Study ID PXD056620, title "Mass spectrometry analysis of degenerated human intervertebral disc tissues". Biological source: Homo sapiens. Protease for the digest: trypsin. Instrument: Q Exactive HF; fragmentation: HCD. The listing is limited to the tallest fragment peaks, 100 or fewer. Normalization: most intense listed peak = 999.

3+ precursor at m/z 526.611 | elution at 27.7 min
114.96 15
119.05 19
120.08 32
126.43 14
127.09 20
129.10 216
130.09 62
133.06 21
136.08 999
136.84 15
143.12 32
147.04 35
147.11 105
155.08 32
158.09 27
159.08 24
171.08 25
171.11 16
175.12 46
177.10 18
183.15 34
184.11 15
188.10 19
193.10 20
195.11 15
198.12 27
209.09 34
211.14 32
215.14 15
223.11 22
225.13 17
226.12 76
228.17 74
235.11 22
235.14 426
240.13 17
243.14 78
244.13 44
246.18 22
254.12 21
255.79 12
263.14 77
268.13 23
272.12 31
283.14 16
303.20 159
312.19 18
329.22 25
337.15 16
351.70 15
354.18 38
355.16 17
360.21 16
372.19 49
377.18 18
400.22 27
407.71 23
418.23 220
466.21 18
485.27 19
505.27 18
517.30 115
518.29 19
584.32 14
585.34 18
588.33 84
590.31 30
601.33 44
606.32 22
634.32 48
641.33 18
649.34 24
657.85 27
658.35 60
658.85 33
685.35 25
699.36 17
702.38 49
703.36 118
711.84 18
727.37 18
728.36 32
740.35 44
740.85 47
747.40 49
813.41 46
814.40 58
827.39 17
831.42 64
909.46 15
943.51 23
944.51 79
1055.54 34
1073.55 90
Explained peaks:
* 147.11 = y1 +K
* 246.18 = y2 +V
* 303.20 = y3 +G
* 418.23 = y4 +N(deam)
* 517.30 = y5 +V
* 588.33 = y6 +A
* 703.36 = y7 +N(deam)
* 831.42 = y8 +Q
* 944.51 = y9 +I
* 1073.55 = y10 +E
* 601.33 = y11++ +K
* 658.35 = y12++ +N
* 263.14 = b2 +YV
* 377.18 = b3 +N
* 505.27 = b4 +K
* 634.32 = b5 +E
* 747.40 = b6 +I
* 129.10 = y1-H2O
* 130.09 = y1-NH3
* 228.17 = y2-H2O
* 400.22 = y4-H2O
* 814.40 = y8-NH3
* 1055.54 = y10-H2O
* 649.34 = y12-H2O++
* 699.36 = y13-NH3++
* 235.14 = a2
* 143.12 = internal AV-CO
* 171.11 = internal AV
* 243.14 = internal NK
* 272.12 = internal VN(deam)G
* 354.18 = internal NKE-H2O
* 372.19 = internal NKE
* 485.27 = internal NKEI
* 136.08 = immonium Y
Interpretation: YVNKEIQN(deam)AVN(deam)GVK 80% or YVNKEIQ(deam)NAVN(deam)GVK 20%
Positional isomers that this scan does not fully resolve.
Precursor neutral mass: 1576.811 Da